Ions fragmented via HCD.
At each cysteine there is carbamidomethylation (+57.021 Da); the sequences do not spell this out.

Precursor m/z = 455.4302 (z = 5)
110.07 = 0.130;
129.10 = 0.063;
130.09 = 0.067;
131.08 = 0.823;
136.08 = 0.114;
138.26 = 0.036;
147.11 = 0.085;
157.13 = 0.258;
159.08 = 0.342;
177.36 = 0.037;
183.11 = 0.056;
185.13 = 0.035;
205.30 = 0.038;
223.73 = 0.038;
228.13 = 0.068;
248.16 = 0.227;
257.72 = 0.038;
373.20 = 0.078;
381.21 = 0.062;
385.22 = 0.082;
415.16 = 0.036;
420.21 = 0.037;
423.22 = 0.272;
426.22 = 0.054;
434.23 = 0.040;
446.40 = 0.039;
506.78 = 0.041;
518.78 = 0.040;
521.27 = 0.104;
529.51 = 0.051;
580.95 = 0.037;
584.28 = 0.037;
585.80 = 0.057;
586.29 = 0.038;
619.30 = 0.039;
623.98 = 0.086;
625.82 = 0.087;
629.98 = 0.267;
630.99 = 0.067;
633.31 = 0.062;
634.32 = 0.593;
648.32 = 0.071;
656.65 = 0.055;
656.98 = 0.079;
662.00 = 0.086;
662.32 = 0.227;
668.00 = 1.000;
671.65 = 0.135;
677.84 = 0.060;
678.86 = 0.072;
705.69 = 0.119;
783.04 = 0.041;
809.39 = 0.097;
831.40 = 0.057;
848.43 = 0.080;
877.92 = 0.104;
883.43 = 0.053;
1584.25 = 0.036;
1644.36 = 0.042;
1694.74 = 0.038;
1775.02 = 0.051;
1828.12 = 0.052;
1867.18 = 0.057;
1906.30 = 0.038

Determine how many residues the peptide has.
Its length is 20 residues.

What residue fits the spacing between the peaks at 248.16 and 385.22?
Measured gap 137.06 versus residue mass 137.06: a match to histidine (H).

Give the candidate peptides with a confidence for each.
SALNFRETSPEQRGSEVHTK
Est. probability: 0.99
Lower-ranked matches: none

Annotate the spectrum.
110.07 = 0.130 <H immonium>;
129.10 = 0.063 <y_1-H2O>;
130.09 = 0.067 <y_1-NH3>;
131.08 = 0.823 <a_2>;
136.08 = 0.114 <none>;
138.26 = 0.036 <none>;
147.11 = 0.085 <y_1>;
157.13 = 0.258 <internal AL-CO>;
159.08 = 0.342 <b_2>;
177.36 = 0.037 <none>;
183.11 = 0.056 <none>;
185.13 = 0.035 <internal AL>;
205.30 = 0.038 <none>;
223.73 = 0.038 <none>;
228.13 = 0.068 <internal LN>;
248.16 = 0.227 <y_2>;
257.72 = 0.038 <none>;
373.20 = 0.078 <none>;
381.21 = 0.062 <none>;
385.22 = 0.082 <y_3>;
415.16 = 0.036 <none>;
420.21 = 0.037 <none>;
423.22 = 0.272 <y_11^3>;
426.22 = 0.054 <none>;
434.23 = 0.040 <none>;
446.40 = 0.039 <none>;
506.78 = 0.041 <none>;
518.78 = 0.040 <none>;
521.27 = 0.104 <y_9^2>;
529.51 = 0.051 <none>;
580.95 = 0.037 <y_15^3>;
584.28 = 0.037 <none>;
585.80 = 0.057 <y_10^2>;
586.29 = 0.038 <none>;
619.30 = 0.039 <none>;
623.98 = 0.086 <none>;
625.82 = 0.087 <none>;
629.98 = 0.267 <y_16^3>;
630.99 = 0.067 <none>;
633.31 = 0.062 <none>;
634.32 = 0.593 <y_11^2>;
648.32 = 0.071 <none>;
656.65 = 0.055 <none>;
656.98 = 0.079 <none>;
662.00 = 0.086 <none>;
662.32 = 0.227 <none>;
668.00 = 1.000 <y_17^3>;
671.65 = 0.135 <none>;
677.84 = 0.060 <y_12^2>;
678.86 = 0.072 <none>;
705.69 = 0.119 <y_18^3>;
783.04 = 0.041 <none>;
809.39 = 0.097 <none>;
831.40 = 0.057 <none>;
848.43 = 0.080 <none>;
877.92 = 0.104 <none>;
883.43 = 0.053 <none>;
1584.25 = 0.036 <none>;
1644.36 = 0.042 <none>;
1694.74 = 0.038 <none>;
1775.02 = 0.051 <none>;
1828.12 = 0.052 <none>;
1867.18 = 0.057 <none>;
1906.30 = 0.038 <none>

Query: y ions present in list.
y1, y2, y3, y9, y10, y11, y12, y15, y16, y17 and y18.